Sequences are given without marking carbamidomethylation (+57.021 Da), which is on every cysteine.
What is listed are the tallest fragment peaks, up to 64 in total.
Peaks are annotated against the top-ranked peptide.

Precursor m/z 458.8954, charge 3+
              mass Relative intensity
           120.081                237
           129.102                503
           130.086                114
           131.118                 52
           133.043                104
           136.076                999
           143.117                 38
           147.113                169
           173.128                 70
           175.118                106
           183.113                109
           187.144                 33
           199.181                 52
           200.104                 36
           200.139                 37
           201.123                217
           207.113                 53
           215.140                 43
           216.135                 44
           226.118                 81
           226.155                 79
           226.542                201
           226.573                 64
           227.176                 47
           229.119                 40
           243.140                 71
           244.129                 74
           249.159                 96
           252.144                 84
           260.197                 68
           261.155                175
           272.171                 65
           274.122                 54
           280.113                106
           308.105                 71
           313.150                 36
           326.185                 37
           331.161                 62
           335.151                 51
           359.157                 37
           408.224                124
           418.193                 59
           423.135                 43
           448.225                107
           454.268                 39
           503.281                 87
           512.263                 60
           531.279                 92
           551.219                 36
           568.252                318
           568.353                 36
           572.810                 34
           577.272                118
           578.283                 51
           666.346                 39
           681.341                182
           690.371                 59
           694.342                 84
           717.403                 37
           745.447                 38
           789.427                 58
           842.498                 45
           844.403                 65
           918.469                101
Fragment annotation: 147.113 y1, 261.155 y2, 408.224 y3, 568.252 y4, 681.341 y5, 844.403 y6, 216.135 b2, 331.161 b3, 418.193 b4, 531.279 b5, 694.342 b6, 129.102 y1-H2O, 130.086 y1-NH3, 244.129 y2-NH3, 313.150 b3-H2O, 503.281 a5, 666.346 a6, 173.128 int. SI-CO, 183.113 int. SI-H2O, 201.123 int. SI, 274.122 int. LC, 280.113 int. CF-CO, 308.105 int. CF, 120.081 immonium F, 133.043 immonium C(cam), 136.076 immonium Y
Hits: {"SKDSIYLCFNK": 0.99}
Mods: only the fixed ones
Elemental formula: C61H95N15O19S
Calculated monoisotopic mass: 1373.6649 Da
Mass error: -0.4 ppm
Matched intensity: 64%
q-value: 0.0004
Precursor neutral mass: 1373.664 Da
Further peaks fit a co-eluting peptide: EVPKEVLEICR/3 at m/z 457.91, with 175.118 y1, 229.119 b2, 335.151 y2, 454.268 b4, 577.272 y4, 789.427 y6, 918.469 y7

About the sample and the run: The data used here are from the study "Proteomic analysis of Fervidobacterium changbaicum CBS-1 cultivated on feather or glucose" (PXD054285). In terms of species, the sample is from Fervidobacterium changbaicum. Recorded for this sample: strain: CBS-1; genome: CP026721. Enzymatic digestion was performed using trypsin. For these measurements the instrument was Orbitrap Exploris 480.